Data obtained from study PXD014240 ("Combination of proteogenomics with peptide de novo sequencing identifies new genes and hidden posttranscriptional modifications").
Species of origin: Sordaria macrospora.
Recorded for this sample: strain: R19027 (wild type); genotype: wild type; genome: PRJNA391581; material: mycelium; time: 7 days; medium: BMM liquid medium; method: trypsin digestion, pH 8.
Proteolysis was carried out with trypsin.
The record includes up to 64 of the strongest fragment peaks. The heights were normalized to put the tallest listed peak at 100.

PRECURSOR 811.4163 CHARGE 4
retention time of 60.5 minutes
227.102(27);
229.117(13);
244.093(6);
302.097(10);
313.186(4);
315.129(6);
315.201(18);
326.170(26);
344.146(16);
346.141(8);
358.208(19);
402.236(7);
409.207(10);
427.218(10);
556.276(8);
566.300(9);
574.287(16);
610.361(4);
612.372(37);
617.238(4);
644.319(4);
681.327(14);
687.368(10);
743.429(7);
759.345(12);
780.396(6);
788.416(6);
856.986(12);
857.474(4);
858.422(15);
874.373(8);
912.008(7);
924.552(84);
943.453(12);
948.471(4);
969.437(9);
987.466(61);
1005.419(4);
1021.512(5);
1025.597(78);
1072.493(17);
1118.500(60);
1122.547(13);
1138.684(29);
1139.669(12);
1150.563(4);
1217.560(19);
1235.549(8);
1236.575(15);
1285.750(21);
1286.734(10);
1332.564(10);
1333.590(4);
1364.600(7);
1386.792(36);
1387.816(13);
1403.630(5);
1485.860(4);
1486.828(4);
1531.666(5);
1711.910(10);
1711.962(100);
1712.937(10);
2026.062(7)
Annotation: y16 (1711.962), y9 (924.552), y10 (1025.597), b9 (987.466), b10 (1118.500), y6 (612.372), y13 (1386.792), y11 (1138.684), internal PE (227.102), internal PEV (326.170), y12 (1285.750), b11 (1217.560), y3 (315.201), internal PEVTF (574.287), b8 (858.422), b7 (759.345), internal PEVTFI (687.368), internal PEVT (427.218), b9-H2O (969.437), internal MVD (346.141), y14^2 (743.429), y19 (2026.062), y17-NH3^2 (912.008), y4 (402.236), internal DAQ (315.129), b13 (1403.630), b14 (1531.666), b6 (644.319), internal PSK (313.186), y26^3 (948.471), y14 (1485.860)
Ranking:
- IKGTDEDVEMVDAQPEVTFITPSKPISPAK (99%)
Modifications: none | Explained intensity: 71% | Cleavages seen: 18 of 29 | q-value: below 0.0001 | From protein: Cyclic nucleotide-binding domain-containing protein (SMACR_09085, A0A8S8Z9X7) | Species: Sordaria macrospora | Stretches of unproven order: I1-T4, D5-E6, D12-A13, P15-E16, P22-K24, P25-I26, P28-K30
Likely co-fragmented peptide: IDDAFDQDFEYEYVDAHPNK [z=3] - b2 (229.117), b3 (344.146), y3 (358.208), y5 (566.300), y6 (681.327), y7 (780.396), y11 (1364.600)